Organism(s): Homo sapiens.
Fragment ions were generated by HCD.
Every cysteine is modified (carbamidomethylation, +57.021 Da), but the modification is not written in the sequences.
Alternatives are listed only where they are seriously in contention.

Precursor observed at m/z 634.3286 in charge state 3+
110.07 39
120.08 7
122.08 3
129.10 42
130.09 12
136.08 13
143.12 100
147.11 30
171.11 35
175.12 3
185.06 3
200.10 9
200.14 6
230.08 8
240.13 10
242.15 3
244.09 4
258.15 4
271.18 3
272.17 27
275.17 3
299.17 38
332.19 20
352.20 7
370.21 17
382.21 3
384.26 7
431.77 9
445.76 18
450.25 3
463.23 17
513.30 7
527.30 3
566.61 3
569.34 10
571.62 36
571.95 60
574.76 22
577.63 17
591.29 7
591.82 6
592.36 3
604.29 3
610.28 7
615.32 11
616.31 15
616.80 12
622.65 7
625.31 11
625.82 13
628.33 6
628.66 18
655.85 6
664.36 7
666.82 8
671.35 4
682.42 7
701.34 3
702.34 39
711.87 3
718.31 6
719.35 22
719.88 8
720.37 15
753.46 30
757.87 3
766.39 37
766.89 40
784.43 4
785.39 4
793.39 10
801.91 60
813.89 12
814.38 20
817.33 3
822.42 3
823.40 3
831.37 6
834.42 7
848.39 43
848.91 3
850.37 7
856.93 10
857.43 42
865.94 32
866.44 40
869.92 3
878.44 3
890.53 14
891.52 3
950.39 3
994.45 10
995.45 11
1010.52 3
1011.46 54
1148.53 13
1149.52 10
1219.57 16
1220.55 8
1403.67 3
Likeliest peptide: AAVQKAIAHYEQQMGQK, probability 75%; else AVAQKAIAHYEQQMGQK, probability 25%
The peaks leave doubt about the order of one residue pair.
Explained peaks for the leading candidate: 147.11 [y1+], 275.17 [y2+], 332.19 [y3+], 463.23 [y4+], 591.29 [y5+], 719.35 [y6+], 848.39 [y7+], 1011.46 [y8+], 574.76 [y9++], 610.28 [y10++], 666.82 [y11++], 1403.67 [y12+], 702.34 [y12++], 766.39 [y13++], 242.15 [b3+], 370.21 [b4+], 569.34 [b6+], 682.42 [b7+], 753.46 [b8+], 445.76 [b9++], 527.30 [b10++], 591.82 [b11++], 655.85 [b12++], 719.88 [b13++], 785.39 [b14++], 129.10 [y1-H2O+], 130.09 [y1-NH3+], 258.15 [y2-NH3+], 831.37 [y7-NH3+], 757.87 [y13-NH3++], 352.20 [b4-H2O+], 628.33 [precursor-H2O+++], 628.66 [precursor-NH3+++], 299.17 [AVQ internal], 384.26 [KAIA internal], 110.07 [Imm-H], 136.08 [Imm-Y], 766.89 [y13++ isotope]